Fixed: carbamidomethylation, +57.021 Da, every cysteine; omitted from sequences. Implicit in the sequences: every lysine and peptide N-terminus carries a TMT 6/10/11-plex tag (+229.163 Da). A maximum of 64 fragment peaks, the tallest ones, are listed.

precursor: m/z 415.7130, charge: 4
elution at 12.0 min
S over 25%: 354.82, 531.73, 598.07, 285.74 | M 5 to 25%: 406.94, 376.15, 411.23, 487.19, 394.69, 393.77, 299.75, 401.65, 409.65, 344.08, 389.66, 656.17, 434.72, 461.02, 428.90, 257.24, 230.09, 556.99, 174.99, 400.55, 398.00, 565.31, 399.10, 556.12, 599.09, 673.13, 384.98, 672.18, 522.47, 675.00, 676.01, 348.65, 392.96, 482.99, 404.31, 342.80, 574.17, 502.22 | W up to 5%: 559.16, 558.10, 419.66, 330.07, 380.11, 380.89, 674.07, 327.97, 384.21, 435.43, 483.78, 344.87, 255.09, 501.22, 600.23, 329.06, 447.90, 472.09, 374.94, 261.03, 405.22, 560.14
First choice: ACHPYDSSHK - 99%
Elemental formula: C66[13C]8H112N18[15N]2O21S | Matched intensity: 46% | Backbone bonds with an ion: 5 of 9 | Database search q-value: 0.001 | Source protein: NFX1-type zinc finger-containing protein 1 (Znfx1, Q8R151) | Taxon: Mus musculus | Observed mass: 1658.823 Da | Residues the ladder does not order: A1-C2, P4-Y5, S7-H9
Peaks accounted for: y7+++ 354.82, y7++ 531.73, b3 598.07, y1 376.15, prec-H2O++++ 411.23, b6++ 487.19, b3++ 299.75, y5++ 401.65, y4++ 344.08, b2 461.02, b9+++ 428.90, b3 isotope 599.09

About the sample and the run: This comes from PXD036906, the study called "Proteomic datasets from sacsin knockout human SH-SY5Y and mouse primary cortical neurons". Source organism: Mus musculus. Digestion enzyme: trypsin. Frag. method: CID. Low-resolution MS/MS; allow 0.5 m/z on fragment masses.